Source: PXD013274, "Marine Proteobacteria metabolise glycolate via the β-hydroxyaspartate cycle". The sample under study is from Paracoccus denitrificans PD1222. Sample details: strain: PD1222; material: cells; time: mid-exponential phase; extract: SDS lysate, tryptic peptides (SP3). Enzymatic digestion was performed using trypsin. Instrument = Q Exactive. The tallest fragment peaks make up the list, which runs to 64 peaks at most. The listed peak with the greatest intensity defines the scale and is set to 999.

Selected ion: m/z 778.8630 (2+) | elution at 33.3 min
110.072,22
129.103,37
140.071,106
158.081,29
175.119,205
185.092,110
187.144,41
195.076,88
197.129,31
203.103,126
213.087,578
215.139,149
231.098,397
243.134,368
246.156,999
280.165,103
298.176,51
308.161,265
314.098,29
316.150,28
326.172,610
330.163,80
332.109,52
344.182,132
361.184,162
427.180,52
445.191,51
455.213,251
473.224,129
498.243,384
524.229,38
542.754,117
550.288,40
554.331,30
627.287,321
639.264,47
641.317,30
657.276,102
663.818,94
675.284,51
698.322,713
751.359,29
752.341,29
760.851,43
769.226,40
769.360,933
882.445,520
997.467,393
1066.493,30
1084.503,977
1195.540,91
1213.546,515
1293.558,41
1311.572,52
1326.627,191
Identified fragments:
* 110.072 = imm H
* 175.119 = y1
* 187.144 = int TL-CO
* 197.129 = int TL-H2O
* 203.103 = a2
* 213.087 = b2-H2O
* 215.139 = int TL
* 231.098 = b2
* 243.134 = int LE
* 246.156 = y2
* 314.098 = int ESD-H2O
* 316.150 = int SDL
* 326.172 = b3-H2O
* 332.109 = int ESD
* 344.182 = b3
* 361.184 = y3
* 445.191 = int LESD
* 455.213 = b4-H2O
* 473.224 = b4
* 498.243 = y4
* 542.754 = y10^2
* 627.287 = y5
* 657.276 = b6-H2O
* 663.818 = y12^2
* 675.284 = b6
* 698.322 = y6
* 769.360 = y7
* 882.445 = y8
* 997.467 = y9
* 1066.493 = y10-H2O
* 1084.503 = y10
* 1195.540 = y11-H2O
* 1213.546 = y11
* 1293.558 = b12-H2O
* 1311.572 = b12
* 1326.627 = y12
Matches:
1. ETLESDLAAEHDAR | very strong
Modifications: none
Formula: C63H101N19O27
Calculated mass: 1555.7114 Da
Precursor error: +0.0 ppm
Matched intensity: 89%
Bond coverage: 12 of 13
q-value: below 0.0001
Protein: Bacterioferritin (Pden_0616, A1AZN4)